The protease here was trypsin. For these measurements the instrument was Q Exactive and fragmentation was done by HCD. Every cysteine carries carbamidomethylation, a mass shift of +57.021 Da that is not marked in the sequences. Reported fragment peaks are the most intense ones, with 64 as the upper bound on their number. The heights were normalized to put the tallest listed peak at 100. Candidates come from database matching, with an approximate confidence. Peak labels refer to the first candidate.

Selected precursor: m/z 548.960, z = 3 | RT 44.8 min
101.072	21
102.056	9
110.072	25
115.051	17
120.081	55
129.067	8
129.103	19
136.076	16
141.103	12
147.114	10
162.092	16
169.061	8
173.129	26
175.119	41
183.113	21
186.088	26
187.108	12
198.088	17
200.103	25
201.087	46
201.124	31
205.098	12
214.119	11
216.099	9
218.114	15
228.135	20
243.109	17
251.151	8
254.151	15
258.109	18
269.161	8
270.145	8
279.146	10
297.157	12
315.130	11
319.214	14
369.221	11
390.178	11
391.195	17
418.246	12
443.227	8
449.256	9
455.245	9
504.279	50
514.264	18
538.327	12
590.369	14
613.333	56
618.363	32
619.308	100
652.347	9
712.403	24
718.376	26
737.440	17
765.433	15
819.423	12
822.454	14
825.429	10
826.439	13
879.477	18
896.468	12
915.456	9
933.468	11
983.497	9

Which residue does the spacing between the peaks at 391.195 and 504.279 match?
The gap amounts to 113.084; the matching residue is leucine or isoleucine (L/I) at residue mass 113.084.

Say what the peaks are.
  102.056 immonium E
  175.119 y1
  297.157 b2-NH3
  391.195 y3
  443.227 b3
  455.245 b8-H2O²⁺
  504.279 y4
  514.264 b4
  613.333 b5
  619.308 y5
  712.403 b6
  718.376 y6
  819.423 y7
  826.439 b7
  915.456 y8-H2O
  933.468 y8

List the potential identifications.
{"K[GG]AEAVVNTVDISER": "99%"}